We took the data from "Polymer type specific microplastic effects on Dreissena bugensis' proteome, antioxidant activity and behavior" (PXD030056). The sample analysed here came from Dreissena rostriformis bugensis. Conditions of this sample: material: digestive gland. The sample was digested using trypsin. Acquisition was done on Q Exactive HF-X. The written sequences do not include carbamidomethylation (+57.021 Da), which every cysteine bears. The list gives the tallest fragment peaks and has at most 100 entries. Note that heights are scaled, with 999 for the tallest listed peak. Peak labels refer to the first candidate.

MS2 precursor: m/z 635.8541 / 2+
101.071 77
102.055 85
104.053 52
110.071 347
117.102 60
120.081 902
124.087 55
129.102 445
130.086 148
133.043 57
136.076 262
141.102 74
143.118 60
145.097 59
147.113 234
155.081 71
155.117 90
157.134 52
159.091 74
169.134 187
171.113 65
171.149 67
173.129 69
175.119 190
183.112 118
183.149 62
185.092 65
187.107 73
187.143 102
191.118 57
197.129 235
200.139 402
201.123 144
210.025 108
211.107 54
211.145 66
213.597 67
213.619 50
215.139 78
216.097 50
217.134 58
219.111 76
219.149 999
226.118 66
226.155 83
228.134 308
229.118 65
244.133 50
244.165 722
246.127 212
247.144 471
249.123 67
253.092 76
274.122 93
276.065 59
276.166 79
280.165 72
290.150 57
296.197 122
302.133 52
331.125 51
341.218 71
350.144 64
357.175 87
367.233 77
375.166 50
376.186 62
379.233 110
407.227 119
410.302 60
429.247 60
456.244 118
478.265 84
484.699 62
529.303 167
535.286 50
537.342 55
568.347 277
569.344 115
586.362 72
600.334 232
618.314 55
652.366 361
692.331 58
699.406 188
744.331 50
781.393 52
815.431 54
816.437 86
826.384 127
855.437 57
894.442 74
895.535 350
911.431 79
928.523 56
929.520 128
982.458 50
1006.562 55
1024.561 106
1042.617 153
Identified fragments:
147.113 y1 +K
244.165 y2 +P
529.303 y5 +GLD
600.334 y6 +A
699.406 y7 +V
895.535 y9 +PV
1024.561 y10 +E
247.144 b2 +FV
376.186 b3 +E
129.102 y1-H2O
130.086 y1-NH3
226.155 y2-H2O
1006.562 y10-H2O
219.149 a2
228.134 int(VAG)
296.197 int(PVV)
341.218 int(VAGL)
357.175 int(AGLD)
367.233 int(PVVA)
537.342 int(PVVAGL)
102.055 imm(E)
120.081 imm(F)
Call: FVEPVVAGLDPK
Conf.: firm, 99%
PTMs: none
Formula: C60H95N13O17
Calculated monoisotopic mass: 1269.6969 Da
Intensity explained: 44%
Bonds covered: 7 of 11
From protein: Proteasome subunit beta (DPMN_057576, A0A9D4HEI1)
Position in protein: 104-115
Observed mass: 1269.694 Da
Stretches of unproven order: F1-V2, P4-V5, G8-D10